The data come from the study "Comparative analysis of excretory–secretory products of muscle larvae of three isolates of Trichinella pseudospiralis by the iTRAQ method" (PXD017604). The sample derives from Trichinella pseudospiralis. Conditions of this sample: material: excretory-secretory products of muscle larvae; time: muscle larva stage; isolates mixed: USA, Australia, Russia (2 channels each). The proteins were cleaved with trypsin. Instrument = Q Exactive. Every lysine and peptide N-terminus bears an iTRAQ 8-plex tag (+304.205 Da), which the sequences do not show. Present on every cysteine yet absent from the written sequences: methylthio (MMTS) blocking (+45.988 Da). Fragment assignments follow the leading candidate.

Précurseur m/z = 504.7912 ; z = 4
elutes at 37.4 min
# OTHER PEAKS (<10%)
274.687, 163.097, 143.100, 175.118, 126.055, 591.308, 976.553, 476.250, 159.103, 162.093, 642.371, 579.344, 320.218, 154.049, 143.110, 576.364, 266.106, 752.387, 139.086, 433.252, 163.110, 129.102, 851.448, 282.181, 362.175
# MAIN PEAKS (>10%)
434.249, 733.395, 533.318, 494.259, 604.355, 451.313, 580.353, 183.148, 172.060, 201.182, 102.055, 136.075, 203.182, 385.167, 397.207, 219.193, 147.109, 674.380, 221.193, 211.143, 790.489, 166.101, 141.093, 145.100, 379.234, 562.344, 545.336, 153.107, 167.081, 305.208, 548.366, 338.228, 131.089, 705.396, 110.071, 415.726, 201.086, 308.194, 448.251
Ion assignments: y1 = 451.313; y2 = 580.353; y4 = 790.489; y6 = 976.553; y9^2 = 642.371; b1 = 434.249; b2 = 533.318; b3 = 604.355; b4 = 733.395; y2-H2O = 562.344; a3 = 576.364; a4 = 705.396; internal PPI = 308.194; internal VAEP = 397.207; internal PPIAD = 494.259; internal PPIADP = 591.308; immonium E = 102.055; whole tag = 305.208
Candidate peptides:
  EVAEPPIADPIEK	near certain, 99%
Formula: C77[13C]14H150N20[15N]2O28; Precursor error: -2.1 ppm; Backbone bonds with an ion: 8 of 12; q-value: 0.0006; Order taken from the database: P5-I7, A8-D9, P10-I11